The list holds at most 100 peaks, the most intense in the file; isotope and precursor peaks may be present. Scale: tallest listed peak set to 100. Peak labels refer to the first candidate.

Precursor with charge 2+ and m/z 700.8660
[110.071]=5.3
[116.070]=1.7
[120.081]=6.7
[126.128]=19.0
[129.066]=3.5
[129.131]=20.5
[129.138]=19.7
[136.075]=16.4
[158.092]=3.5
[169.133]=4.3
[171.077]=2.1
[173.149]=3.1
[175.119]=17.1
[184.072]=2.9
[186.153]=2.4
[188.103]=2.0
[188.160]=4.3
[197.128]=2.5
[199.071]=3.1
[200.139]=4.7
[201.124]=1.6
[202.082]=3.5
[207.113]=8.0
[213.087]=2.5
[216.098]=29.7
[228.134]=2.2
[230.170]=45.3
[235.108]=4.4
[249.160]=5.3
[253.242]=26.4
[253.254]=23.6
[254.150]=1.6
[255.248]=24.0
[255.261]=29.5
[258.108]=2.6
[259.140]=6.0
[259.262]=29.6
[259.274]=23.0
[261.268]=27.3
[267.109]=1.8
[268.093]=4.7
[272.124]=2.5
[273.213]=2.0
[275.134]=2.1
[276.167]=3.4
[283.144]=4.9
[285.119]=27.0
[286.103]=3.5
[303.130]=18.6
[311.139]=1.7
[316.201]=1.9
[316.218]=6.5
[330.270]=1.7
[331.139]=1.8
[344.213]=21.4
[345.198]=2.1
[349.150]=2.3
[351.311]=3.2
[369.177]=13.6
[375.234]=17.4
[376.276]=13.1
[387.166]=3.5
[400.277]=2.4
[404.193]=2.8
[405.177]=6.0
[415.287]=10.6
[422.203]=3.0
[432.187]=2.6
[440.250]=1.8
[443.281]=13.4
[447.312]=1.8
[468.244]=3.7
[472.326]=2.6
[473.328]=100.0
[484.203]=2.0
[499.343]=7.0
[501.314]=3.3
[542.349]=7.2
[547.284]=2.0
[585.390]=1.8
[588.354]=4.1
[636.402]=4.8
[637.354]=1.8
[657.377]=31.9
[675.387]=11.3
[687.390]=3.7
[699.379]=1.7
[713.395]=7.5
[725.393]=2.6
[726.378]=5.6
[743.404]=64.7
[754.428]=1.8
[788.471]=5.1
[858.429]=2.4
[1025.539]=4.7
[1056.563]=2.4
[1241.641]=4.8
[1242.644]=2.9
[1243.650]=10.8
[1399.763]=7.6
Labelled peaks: 473.33 = y2, 230.17 = cleaved tag, 657.38 = y4-H2O, 216.10 = b2, 285.12 = b3-H2O, 129.13 = tag reporter, 129.14 = tag reporter, 126.13 = tag reporter, 303.13 = b3, 136.08 = Y immonium, 376.28 = y1, 675.39 = y4, 120.08 = F immonium, 788.47 = y5, 588.35 = y3, 286.10 = b3-NH3, 199.07 = b2-NH3, 432.19 = b4-H2O, 349.15 = int NSF, 275.13 = a3, 188.10 = a2, 331.14 = int NSF-H2O
Interpretation: TNSFYISDPK(tmt)
Confidence in the match: confident
Share of listed intensity explained: 40%
Cleavages seen: 7 of 9
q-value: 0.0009
From protein: Acetyl-CoA hydrolase (MGAL_10B032800, A0A8B6EXG2)
Species: Mytilus galloprovincialis
Residues whose order the peaks leave open: T1-N2, F4-Y5

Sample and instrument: Organism(s): Mytilus galloprovincialis. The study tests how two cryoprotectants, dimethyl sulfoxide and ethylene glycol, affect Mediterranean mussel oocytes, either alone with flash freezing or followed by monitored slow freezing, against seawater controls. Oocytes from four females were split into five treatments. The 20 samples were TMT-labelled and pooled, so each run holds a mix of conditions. The sample: material: oocytes; multiplexed conditions: seawater control, DMSO 1.5 M, ethylene glycol 1.5 M, each cryoprotectant with flash freezing or monitored slow freezing; fraction: 3. Proteins were cut into peptides with trypsin. Spectrometer: LTQ Orbitrap Elite.